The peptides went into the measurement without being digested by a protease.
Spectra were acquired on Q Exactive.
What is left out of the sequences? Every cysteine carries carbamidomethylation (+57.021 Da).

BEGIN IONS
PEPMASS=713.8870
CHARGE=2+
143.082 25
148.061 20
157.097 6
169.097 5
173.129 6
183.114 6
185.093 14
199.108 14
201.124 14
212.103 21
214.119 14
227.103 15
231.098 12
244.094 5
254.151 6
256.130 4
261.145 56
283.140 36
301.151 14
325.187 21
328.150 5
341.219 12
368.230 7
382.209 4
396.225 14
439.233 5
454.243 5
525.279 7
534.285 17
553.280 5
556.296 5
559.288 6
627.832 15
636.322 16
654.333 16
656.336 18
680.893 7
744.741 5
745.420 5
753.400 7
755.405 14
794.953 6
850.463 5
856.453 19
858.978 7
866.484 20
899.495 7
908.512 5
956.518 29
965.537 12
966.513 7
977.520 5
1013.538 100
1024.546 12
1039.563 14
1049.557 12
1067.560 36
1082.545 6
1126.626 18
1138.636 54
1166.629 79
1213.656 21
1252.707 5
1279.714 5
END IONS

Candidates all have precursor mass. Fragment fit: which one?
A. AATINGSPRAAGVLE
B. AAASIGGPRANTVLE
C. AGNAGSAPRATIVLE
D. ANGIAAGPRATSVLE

The answer is B.

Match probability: 99%
Identified fragments: b2 = 143.08 | y1 = 148.06 | int. SI-CO = 173.13 | int. SI-H2O = 183.11 | int. SI = 201.12 | int. GGP = 212.10 | b3 = 214.12 | y2 = 261.15 | b4-H2O = 283.14 | b4 = 301.15 | int. IGGP = 325.19 | b5-H2O = 396.23 | b12-H2O²⁺ = 525.28 | b12²⁺ = 534.29 | y8 = 899.50 | y9 = 956.52 | b11 = 966.51 | y10 = 1013.54 | a12 = 1039.56 | b12-H2O = 1049.56 | b12 = 1067.56 | y11 = 1126.63 | a13 = 1138.64 | b13 = 1166.63 | y12 = 1213.66 | b14 = 1279.71